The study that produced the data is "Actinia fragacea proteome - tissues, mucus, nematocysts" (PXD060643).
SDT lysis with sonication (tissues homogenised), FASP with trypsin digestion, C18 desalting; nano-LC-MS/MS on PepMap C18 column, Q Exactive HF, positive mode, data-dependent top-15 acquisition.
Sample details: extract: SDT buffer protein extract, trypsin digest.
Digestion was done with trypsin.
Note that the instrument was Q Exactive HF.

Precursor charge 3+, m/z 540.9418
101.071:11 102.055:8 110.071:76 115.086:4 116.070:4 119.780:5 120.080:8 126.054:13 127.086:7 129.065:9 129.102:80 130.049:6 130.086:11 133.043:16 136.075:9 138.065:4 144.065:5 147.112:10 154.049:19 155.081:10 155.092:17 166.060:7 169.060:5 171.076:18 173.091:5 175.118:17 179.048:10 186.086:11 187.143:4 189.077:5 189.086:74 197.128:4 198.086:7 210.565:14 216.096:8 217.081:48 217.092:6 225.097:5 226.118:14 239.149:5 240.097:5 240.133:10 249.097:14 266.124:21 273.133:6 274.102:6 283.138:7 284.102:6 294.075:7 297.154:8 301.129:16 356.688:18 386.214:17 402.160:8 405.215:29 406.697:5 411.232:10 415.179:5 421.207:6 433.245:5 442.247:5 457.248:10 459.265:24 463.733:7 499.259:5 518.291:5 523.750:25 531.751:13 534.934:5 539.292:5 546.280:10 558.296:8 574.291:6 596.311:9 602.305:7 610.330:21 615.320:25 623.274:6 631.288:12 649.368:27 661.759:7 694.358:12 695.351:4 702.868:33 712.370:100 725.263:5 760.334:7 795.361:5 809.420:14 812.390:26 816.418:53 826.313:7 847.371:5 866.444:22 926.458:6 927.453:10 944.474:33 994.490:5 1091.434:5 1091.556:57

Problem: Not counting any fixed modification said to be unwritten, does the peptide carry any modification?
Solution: No.

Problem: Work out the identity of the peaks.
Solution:
y1 175.118
y4 386.214
y5 457.248
y6 558.296
y7 615.320
y8 712.370
y8^2+ 356.688
y9 809.420
y9^2+ 405.215
y10 866.444
y12 1091.556
y12^2+ 546.280
y13^2+ 610.330
y15^2+ 702.868
b2 217.081
b3 274.102
b4 402.160
b8 812.390
b8^2+ 406.697
y8-18 694.358
y8-17 695.351
b8-17 795.361
b11-17^2+ 523.750
a2 189.086
precursor-18^3+ 534.934
int(GP-28) 127.086
int(AG) 129.065
int(GP) 155.081
int(TA) 173.091
int(GQ) 186.086
int(PQ) 226.118
int(PQG) 283.138
int(GQKP) 411.232
immonium Q 101.071
immonium E 102.055

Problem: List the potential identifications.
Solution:
1. SEGQKPQGPPGTAGGPR	99%